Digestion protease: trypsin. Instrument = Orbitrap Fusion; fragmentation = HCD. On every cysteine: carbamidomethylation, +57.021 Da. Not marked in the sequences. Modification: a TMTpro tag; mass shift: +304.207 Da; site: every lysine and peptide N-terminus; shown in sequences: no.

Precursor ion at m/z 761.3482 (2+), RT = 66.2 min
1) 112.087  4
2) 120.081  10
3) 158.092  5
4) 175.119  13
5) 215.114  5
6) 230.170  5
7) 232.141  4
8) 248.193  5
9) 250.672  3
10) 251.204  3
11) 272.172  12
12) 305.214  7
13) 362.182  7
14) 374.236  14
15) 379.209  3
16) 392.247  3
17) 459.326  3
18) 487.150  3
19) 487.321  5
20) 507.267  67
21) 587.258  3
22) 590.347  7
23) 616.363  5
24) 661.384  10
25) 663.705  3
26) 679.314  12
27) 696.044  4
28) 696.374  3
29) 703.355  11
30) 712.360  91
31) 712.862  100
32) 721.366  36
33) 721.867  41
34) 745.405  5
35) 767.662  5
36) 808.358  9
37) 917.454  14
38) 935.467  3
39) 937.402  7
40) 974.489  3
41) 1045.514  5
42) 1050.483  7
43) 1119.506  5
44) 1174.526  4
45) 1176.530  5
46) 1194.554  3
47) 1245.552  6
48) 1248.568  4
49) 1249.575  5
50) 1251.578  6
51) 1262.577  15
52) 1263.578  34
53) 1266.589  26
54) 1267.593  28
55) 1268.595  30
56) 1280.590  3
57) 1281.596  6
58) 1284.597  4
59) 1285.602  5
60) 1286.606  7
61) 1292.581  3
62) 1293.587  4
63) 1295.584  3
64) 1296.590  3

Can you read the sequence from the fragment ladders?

The precursor sits at m/z 761.3482 with charge 2+, so the neutral mass is 1520.682 Da.

Reading from the C-terminal end, the y series starts at water plus a proton (19.018):
y1 175.119: +156.101 = R
y2 232.141: +57.022 = G
y3 379.209: +147.068 = F
y? 507.267: +128.058 = maybe Q, or A + G; order not shown
y? 679.314: +172.047 = maybe D + G; order not shown
y? 808.358: +129.044 = E
y? 937.402: +129.044 = E
y? 1050.483: +113.081 = L/I
Final y -> MH+: 471.21 = S(+79.97) with the terminal +304.21

Result: S(ph)LEE<gap 172.047><gap 128.058>FGR, incomplete where a mass is shown. Mass does not tell L from I, so L stands for either.

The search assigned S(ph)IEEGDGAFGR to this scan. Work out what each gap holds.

GD accounts for the 172.047 gap (calc. 172.048).
GA accounts for the 128.058 gap (calc. 128.059).
Whole peptide: calculated 1520.683 Da, measured 1520.682.

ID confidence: 0.99
Identified fragments:
112.087  immonium R-17
120.081  immonium F
158.092  y1-17
175.119  y1
215.114  y2-17
232.141  y2
305.214  whole tag
362.182  y3-17
379.209  y3
487.321  b2-98
507.267  y5
616.363  b3-98
679.314  y7
712.360  precursor-98^2+
712.862  precursor-98^2+ 13C
745.405  b4-98
808.358  y8
917.454  b6-98
937.402  y9
1045.514  b8-98
1050.483  y10